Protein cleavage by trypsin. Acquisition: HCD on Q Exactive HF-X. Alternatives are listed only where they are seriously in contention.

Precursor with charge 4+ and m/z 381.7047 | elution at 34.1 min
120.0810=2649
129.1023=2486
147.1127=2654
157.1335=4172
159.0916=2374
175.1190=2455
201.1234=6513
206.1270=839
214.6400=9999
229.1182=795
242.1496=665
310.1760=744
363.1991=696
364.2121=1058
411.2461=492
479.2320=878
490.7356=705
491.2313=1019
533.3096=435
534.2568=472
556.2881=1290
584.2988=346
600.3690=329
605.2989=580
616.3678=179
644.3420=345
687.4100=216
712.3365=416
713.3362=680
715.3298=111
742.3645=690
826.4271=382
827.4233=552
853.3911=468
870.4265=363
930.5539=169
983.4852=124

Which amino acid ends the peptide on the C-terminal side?
Lysine, written K.

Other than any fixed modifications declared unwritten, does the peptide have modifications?
Negative.

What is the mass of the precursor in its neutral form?
Evaluating 4 × (m/z − 1.00728) gives 1522.790 Da.

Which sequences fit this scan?
ALDILQQHASHYK (confidence 99%)

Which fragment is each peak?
{"129.1023": "y1-H2O", "147.1127": "y1", "157.1335": "a2", "310.1760": "y2", "490.7356": "y8-H2O^2+", "491.2313": "y8-NH3^2+", "534.2568": "y4", "556.2881": "y9^2+", "605.2989": "y5", "742.3645": "y6", "853.3911": "y7-NH3", "870.4265": "y7"}

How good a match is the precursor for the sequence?
Error in ppm: +0.3 (calculated m/z 381.7046).